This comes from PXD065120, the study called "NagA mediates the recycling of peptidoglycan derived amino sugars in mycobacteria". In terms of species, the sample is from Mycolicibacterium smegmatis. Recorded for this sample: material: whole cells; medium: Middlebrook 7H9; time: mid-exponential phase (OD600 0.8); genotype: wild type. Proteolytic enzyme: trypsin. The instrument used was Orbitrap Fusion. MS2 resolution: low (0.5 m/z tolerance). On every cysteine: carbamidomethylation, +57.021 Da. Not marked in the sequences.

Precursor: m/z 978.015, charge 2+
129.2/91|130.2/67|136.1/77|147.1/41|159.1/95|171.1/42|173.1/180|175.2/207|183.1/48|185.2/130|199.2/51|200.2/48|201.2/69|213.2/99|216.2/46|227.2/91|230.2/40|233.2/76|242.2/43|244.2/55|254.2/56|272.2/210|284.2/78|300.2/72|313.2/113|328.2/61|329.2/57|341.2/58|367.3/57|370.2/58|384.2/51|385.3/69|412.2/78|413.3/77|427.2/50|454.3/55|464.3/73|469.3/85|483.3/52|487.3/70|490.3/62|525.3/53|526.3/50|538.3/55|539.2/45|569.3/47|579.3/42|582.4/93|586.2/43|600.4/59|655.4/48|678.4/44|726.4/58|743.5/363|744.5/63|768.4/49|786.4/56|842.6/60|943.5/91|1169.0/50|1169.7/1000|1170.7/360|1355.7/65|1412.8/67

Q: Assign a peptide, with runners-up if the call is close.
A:
1) TAVLSAGWPETVPGVTVDR	firm, 99%

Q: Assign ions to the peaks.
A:
  1169.7 y11
  743.5 y7
  1170.7 y11 13C
  272.2 b3
  175.2 y1
  173.1 b2
  159.1 imm W
  582.4 b7-H2O
  943.5 y9
  385.3 b4
  1412.8 y13
  1355.7 y12
  744.5 y7 13C
  490.3 y4
  842.6 y8
  600.4 b7
  726.4 y7-NH3
  367.3 b4-H2O
  786.4 b8
  254.2 b3-H2O
  244.2 a3
  454.3 b5-H2O
  525.3 b6-H2O
  768.4 b8-H2O
  678.4 y12++

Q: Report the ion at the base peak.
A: The identity of the m/z 1169.7 peak is y11: the last 11 residues (PETVPGVTVDR), charge 1+.

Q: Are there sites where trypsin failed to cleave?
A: None were missed.

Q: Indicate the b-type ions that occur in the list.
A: b2, b3, b4, b7 and b8.

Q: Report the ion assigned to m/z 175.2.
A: The peak at m/z 175.2 is assigned to y1, which represents the last residue (R), charge 1+.